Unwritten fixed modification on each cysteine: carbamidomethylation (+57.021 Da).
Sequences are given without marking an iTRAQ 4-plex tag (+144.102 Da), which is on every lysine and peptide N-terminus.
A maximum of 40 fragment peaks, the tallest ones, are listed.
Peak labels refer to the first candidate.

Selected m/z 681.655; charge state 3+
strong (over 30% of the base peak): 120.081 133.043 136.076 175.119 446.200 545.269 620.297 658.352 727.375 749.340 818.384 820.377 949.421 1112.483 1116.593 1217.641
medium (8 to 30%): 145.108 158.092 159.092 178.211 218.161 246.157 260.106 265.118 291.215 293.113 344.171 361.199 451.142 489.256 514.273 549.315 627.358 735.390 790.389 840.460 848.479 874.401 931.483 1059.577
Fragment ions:
- y1, 175.119
- y2, 361.199
- y3, 489.256
- y4, 620.297
- y5, 749.340
- y6, 820.377
- y7, 949.421
- y8, 1112.483
- b3, 446.200
- b4, 545.269
- b5, 658.352
- b6, 818.384
- y1-NH3, 158.092
- y2-NH3, 344.171
- a1, 246.157
- a6, 790.389
- int MQ, 260.106
- int YE-CO, 265.118
- int YE, 293.113
- C(cam) immonium, 133.043
- Y immonium, 136.076
- W immonium, 159.092
- whole tag, 145.108
Possible sequences:
1. EGDVLCIYEAEMQWR [0.99]
Modified residues: only the fixed ones
Molecular formula: C86[13C]3H135N22[15N]O28S2
Calculated monoisotopic mass: 2041.9359 Da
Protein: NADH dehydrogenase [ubiquinone] 1 beta subcomplex subunit 10 (Ndufb10, Q9DCS9)
Organism: Mus musculus
Precursor neutral mass: 2041.943 Da
Residues whose order the peaks leave open: E1-D3

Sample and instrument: The origin of the sample is Mus musculus. Experimental condition: material: sperm; itraq mix: Cmtm4 knockout and wild type. The proteins had been digested by trypsin. Instrument: Q Exactive.